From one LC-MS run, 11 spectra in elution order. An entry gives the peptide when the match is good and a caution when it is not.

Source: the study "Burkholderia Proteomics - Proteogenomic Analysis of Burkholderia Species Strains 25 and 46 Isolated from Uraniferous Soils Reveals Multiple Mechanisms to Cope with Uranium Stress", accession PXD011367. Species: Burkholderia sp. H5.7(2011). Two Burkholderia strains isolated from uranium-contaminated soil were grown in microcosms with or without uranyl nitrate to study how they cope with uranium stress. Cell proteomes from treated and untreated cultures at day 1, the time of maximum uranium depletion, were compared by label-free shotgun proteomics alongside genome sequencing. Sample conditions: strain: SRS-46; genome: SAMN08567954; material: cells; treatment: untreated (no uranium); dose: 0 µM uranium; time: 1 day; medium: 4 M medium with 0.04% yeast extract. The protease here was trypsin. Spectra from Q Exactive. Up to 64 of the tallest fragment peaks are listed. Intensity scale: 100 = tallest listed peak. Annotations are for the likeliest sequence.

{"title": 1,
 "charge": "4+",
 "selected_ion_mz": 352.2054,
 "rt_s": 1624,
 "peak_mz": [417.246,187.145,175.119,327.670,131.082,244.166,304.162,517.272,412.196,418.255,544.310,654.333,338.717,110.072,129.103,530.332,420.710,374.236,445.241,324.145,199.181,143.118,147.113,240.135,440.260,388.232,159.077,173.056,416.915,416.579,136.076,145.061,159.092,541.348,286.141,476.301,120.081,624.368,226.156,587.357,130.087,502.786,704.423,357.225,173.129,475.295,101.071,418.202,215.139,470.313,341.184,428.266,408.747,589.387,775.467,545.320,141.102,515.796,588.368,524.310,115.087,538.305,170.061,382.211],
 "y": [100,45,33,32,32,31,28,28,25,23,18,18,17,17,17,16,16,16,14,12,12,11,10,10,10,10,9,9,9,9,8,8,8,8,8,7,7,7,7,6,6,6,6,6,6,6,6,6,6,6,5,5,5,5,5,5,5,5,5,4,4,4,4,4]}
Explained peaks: y1 +K at 147.113, y2 +P at 244.166, y4 +SN at 445.241, y5 +V at 544.310, y6++ +H at 341.184, y9++ +RIP at 524.310, y11++ +SI at 624.368, y11+++ at 416.579, y12+++ +A at 440.260, b2 +SA at 159.077, y1-H2O at 129.103, y1-NH3 at 130.087, y2-H2O at 226.156, b10-H2O++ at 515.796, a2 at 131.082, int SIR at 357.225, int SIRI at 470.313, imm H at 110.072, y11+++ isotope at 416.915
Candidates: {"SASIRIPHVSNPK": "99%"}
Chemical formula: C61H104N20O18 | Cleavages seen: 8 of 12

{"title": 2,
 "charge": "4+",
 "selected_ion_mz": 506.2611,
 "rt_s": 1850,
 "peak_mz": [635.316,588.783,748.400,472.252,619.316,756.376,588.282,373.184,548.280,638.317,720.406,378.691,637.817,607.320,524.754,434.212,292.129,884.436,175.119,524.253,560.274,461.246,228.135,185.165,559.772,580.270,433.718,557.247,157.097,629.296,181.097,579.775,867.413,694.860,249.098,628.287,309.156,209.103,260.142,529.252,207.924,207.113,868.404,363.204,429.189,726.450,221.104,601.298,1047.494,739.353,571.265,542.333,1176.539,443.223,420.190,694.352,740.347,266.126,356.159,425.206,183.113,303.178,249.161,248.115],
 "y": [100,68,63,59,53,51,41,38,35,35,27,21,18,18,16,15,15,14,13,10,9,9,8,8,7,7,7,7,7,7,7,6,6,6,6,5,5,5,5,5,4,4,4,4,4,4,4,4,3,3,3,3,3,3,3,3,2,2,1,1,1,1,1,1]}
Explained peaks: y1 +R at 175.119, y2 +Q at 303.178, y4 +GT at 461.246, y5 +S at 548.280, y6 +A at 619.316, y7 +H at 756.376, y7++ at 378.691, y8 +Q at 884.436, y9 +Y at 1047.494, y9++ at 524.253, y12++ +IGG at 637.817, y13++ +L at 694.352, b3 +RTD at 373.184, b4 +V at 472.252, b5 +Y at 635.316, b6 +L at 748.400, y7-NH3 at 739.353, y8-NH3 at 867.413, y8-H2O++ at 433.718, y8-NH3++ at 434.212, b3-NH3 at 356.159, b5-H2O++ at 309.156, a5 at 607.320, a6 at 720.406, int HA at 209.103, int IGG at 228.135, int QH at 266.126, int YQ at 292.129, int YQH at 429.189
Candidates: {"RTDVYLIGGYQHASGTQR": "99%"}
Chemical formula: C87H136N28O28 | Cleavages seen: 12 of 17

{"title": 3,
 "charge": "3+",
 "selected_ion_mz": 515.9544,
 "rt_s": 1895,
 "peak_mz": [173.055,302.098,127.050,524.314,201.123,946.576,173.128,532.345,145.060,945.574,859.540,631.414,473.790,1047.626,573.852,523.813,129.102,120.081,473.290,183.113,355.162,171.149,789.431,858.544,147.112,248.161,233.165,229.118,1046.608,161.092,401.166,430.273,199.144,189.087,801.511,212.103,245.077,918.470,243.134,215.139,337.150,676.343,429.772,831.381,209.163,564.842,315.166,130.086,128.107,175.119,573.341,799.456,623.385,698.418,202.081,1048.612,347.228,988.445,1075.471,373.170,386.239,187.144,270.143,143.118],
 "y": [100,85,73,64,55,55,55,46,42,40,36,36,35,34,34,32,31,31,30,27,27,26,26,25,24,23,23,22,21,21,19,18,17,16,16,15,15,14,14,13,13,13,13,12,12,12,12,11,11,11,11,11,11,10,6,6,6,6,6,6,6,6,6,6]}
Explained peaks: y1 +K at 147.112, y2 +T at 248.161, y3 +V at 347.228, y5 +GK at 532.345, y6 +V at 631.414, y8 +GL at 801.511, y9 +G at 858.544, y9++ at 429.772, y10 +S at 945.574, y10++ at 473.290, y11 +T at 1046.608, y11++ at 523.813, y12++ +V at 573.341, b2 +GD at 173.055, b3 +E at 302.098, b4 +V at 401.166, y1-H2O at 129.102, y1-NH3 at 130.086, y12-NH3++ at 564.842, a2 at 145.060, a4 at 373.170, int SGG at 202.081, int SGGL at 315.166, int GKVT at 386.239, y10++ isotope at 473.790
Candidates: {"GDEVVTSGGLVGKVTK": "99%"}
Chemical formula: C66H116N18O24 | Cleavages seen: 12 of 15

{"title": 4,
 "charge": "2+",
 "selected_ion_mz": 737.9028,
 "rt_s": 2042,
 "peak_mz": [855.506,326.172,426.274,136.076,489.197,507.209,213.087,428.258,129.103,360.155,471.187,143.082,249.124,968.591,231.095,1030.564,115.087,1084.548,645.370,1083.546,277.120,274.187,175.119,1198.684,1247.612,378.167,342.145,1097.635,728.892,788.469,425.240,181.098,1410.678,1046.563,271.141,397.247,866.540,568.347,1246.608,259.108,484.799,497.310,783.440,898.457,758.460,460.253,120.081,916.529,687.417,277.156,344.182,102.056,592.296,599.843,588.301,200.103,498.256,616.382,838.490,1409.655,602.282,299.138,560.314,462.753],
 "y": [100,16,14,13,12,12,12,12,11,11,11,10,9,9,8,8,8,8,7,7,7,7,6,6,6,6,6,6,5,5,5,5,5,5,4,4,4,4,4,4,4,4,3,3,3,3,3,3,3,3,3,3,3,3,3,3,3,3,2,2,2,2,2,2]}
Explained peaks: y1 +R at 175.119, y2 +V at 274.187, y4 +GE at 460.253, y6 +GK at 645.370, y7 +L at 758.460, y8 +P at 855.506, y8++ at 428.258, y9 +I at 968.591, y9++ at 484.799, y10 +E at 1097.635, y11 +T at 1198.684, y11++ at 599.843, b2 +EF at 277.120, b3 +T at 378.167, b4 +E at 507.209, b2-H2O at 259.108, b3-H2O at 360.155, b4-H2O at 489.197, b5-H2O at 602.282, a1 at 102.056, a2 at 249.124, precursor-H2O++ at 728.892, int TEI-H2O at 326.172, int TEI at 344.182, imm F at 120.081
Candidates: {"EFTEIPLGKGEVR": "99%"}
Chemical formula: C66H107N17O21 | Cleavages seen: 9 of 12
Probable co-eluting peptide: TSSGINQTAATVGLR (2+), giving y6 at 616.382, y7 at 687.417, y8 at 788.469, y9 at 916.529, y10 at 1030.564

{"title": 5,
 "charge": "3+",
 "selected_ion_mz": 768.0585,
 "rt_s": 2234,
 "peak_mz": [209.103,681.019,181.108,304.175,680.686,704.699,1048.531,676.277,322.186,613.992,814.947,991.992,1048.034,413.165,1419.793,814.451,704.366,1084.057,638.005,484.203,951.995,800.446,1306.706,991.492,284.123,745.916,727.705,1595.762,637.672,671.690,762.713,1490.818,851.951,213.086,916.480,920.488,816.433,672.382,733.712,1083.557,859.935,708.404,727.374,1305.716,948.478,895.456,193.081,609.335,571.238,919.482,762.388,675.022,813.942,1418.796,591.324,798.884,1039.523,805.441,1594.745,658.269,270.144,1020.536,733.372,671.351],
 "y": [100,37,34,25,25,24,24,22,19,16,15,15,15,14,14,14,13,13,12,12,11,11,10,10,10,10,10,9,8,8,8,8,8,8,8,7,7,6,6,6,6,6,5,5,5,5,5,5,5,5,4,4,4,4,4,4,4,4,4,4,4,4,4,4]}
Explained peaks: y2 +SS at 193.081, y7 at 676.277, y15 at 1594.745, b2 +HA at 209.103, b3 +I at 322.186, b6 +STV at 609.335, b7 +V at 708.404, b15++ at 813.942, y7-H2O at 658.269, b3-H2O at 304.175, b6-H2O at 591.324, b15-NH3++ at 805.441, a2 at 181.108, precursor-NH3+++ at 762.388, int PDA at 284.123, int PDAE at 413.165, int PDAEA at 484.203, int PDAEAS at 571.238
Candidates: {"HAISTVVPARPVNFHPDAEASS": "90%"}
Chemical formula: C101H156N30O32 | Cleavages seen: 6 of 21

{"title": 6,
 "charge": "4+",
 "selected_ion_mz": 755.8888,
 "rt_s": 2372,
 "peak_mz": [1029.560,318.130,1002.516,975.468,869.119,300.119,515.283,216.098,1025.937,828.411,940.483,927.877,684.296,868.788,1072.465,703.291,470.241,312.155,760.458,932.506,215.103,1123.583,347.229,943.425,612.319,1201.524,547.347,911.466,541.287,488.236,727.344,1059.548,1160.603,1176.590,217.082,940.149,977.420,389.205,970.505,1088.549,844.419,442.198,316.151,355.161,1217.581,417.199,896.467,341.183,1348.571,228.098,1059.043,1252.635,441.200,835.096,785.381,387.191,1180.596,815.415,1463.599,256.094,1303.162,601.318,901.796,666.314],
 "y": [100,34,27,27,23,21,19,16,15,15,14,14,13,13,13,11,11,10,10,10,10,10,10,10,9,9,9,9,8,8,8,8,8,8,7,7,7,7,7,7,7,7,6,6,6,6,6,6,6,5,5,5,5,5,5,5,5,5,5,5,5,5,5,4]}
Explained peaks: y3 +TVK at 347.229, y5 +SI at 547.347, y7 +NV at 760.458, y9 +GD at 932.506, y10 +P at 1029.560, y10++ at 515.283, y11 +M at 1160.603, y18++ at 1002.516, y19++ +L at 1059.043, y20++ +E at 1123.583, y23+++ +GSI at 835.096, y24+++ +T at 868.788, y25+++ +V at 901.796, y26+++ +D at 940.149, b3 +TTD at 318.130, b4 +V at 417.199, b3-H2O at 300.119, a4 at 389.205, int DV at 215.103, int TD at 217.082, int TDV at 316.151, int PKD at 341.183, int GSIE at 387.191, y24+++ isotope at 869.119, y26+++ isotope at 940.483, y19++ isotope at 1059.548
Candidates: {"TTDVTGSIELPKDKEM[+15.9949]VMPGDNVSITVK": "60%", "TTDVTGSIELPKDKEMVM[+15.9949]PGDNVSITVK": "30%"}
These differ only in where the modification sits.

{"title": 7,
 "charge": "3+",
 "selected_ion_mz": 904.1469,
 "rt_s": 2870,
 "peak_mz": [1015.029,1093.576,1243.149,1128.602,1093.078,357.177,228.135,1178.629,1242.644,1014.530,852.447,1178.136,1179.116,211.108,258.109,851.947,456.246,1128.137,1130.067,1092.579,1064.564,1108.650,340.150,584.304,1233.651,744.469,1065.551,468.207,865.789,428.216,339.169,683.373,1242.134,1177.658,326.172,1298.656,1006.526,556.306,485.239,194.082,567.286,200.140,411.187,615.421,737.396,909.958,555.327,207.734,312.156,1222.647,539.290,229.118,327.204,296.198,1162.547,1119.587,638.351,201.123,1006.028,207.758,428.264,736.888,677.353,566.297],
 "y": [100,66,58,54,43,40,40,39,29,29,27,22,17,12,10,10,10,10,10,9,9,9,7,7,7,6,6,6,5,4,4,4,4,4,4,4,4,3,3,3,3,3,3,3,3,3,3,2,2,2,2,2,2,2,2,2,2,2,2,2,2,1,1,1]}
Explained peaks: y5 at 615.421, y6 +E at 744.469, y13++ at 736.888, y15++ +MV at 851.947, y18++ +PID at 1014.530, y20++ +GV at 1092.579, y23++ +EVA at 1242.134, b2 +VQ at 228.135, b3 +E at 357.177, b4 +V at 456.246, b6 +AG at 584.304, b7 +V at 683.373, y21-NH3++ at 1119.587, b2-NH3 at 211.108, b3-H2O at 339.169, b3-NH3 at 340.150, b6-H2O at 566.297, b6-NH3 at 567.286, a2 at 200.140, a6 at 556.306, int PID at 326.172, int VAGV at 327.204, int QEVA at 428.216
Candidates: {"VQEVAGVPIDMVSTGPDRDETILLR": "90%"}
Chemical formula: C116H196N32O40S | Cleavages seen: 10 of 24

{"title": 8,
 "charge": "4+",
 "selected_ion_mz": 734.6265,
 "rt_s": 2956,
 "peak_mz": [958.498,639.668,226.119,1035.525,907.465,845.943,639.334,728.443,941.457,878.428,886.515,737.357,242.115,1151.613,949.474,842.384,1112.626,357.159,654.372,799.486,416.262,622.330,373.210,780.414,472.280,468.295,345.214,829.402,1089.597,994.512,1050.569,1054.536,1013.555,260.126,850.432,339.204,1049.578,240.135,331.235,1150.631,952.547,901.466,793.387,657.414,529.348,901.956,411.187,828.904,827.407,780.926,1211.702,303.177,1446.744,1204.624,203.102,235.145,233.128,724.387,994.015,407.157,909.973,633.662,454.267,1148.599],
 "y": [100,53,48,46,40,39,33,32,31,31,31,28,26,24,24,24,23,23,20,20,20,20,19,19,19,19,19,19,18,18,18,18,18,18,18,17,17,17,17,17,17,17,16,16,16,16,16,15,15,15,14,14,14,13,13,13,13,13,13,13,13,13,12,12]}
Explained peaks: y3 +ALK at 331.235, y4 +H at 468.295, y5 +W at 654.372, y8 +NAL at 952.547, y9 +H at 1089.597, y10 +D at 1204.624, y12 +EL at 1446.744, y13++ +I at 780.414, y14++ +M at 845.943, y15++ +Q at 909.973, y16++ +P at 958.498, y16+++ at 639.334, y17++ +A at 994.015, b2 +TT at 203.102, b3 +G at 260.126, b4 +I at 373.210, b5 +V at 472.280, b9 at 878.428, b10 +A at 949.474, y15-NH3++ at 901.466, b3-H2O at 242.115, b5-H2O at 454.267, a4 at 345.214, a9 at 850.432, int AAP at 240.135, int PQM at 357.159, int YGGE at 407.157, y16+++ isotope at 639.668, y17++ isotope at 994.512
Candidates: {"TTGIVYGGEAAPQMIELDHNALWHALK": "99%"}
Chemical formula: C132H203N35O39S | Cleavages seen: 17 of 26
Probable co-eluting peptide: EALDFSQPYTYSAAQLIQR (3+), giving y2 at 303.177, y3 at 416.262, y4 at 529.348, y6 at 728.443, y7 at 799.486, y8 at 886.515, y9 at 1049.578, y10 at 1150.631

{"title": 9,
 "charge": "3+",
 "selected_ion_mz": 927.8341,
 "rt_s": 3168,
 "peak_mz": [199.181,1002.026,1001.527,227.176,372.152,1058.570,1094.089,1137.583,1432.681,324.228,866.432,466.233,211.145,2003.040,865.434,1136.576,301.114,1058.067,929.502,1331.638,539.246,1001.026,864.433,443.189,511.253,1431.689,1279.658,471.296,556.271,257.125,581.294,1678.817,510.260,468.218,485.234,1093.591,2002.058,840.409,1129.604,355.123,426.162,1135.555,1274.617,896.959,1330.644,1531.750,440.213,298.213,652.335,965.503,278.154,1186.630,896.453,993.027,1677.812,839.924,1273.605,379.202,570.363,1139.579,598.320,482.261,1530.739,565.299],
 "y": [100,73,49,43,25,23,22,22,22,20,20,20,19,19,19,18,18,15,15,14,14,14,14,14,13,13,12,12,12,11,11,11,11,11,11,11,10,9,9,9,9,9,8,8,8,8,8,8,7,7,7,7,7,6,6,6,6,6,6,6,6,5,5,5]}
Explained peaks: y2 +MK at 278.154, y3 +T at 379.202, y4 +S at 466.233, y5 +V at 565.299, y8 +PMA at 864.433, y11 +GDV at 1135.555, b2 +LI at 227.176, b3 +A at 298.213, b6 +DNA at 598.320, b5-NH3 at 510.260, b6-NH3 at 581.294, b7-NH3 at 652.335, a2 at 199.181, int NAA at 257.125, int ADN at 301.114, int LPI at 324.228, int ADNA at 372.152, int PIIF at 471.296, int PIIFV at 570.363
Candidates: {"LIADNAALPIIFVTGHGDVPMAVSTMK": "90%"}
Chemical formula: C125H205N31O36S2 | Cleavages seen: 9 of 26

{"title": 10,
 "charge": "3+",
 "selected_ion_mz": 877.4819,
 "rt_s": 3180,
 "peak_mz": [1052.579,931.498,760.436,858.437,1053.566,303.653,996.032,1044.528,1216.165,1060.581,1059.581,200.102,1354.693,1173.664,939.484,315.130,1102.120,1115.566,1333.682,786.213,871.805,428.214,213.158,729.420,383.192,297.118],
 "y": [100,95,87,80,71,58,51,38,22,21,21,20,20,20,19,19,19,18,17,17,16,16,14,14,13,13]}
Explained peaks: y8 at 931.498, y16++ at 939.484, y17++ +L at 996.032, y18++ +I at 1052.579, y21++ +DLV at 1216.165, b2 +QA at 200.102, b3 +D at 315.130, b4 +L at 428.214, b3-H2O at 297.118, precursor-NH3+++ at 871.805
Candidates: {"QADLVILQQDPLHVEPTGPYQLR": "90%"}
Chemical formula: C118H188N32O36 | Cleavages seen: 7 of 22

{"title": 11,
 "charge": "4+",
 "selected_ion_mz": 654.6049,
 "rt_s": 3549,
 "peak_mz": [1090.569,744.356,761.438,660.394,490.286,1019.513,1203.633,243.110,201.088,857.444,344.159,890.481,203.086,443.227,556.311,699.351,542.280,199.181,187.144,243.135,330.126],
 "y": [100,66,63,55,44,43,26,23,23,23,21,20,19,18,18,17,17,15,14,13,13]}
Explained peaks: y4 at 490.286, y6 +GL at 660.394, y7 +T at 761.438, y8 +E at 890.481, y9 +E at 1019.513, y10 +A at 1090.569, y11 +I at 1203.633, b2 +AM at 203.086, b7 at 744.356, b8 +I at 857.444, int AE at 201.088, int GGQ at 243.110, int LE at 243.135, int AEE at 330.126, int TGGQ at 344.159
Candidates: {"AMLEDIAILTGGQVIAEETGLTLEK": "90%"}
Chemical formula: C114H195N27O40S | Cleavages seen: 10 of 24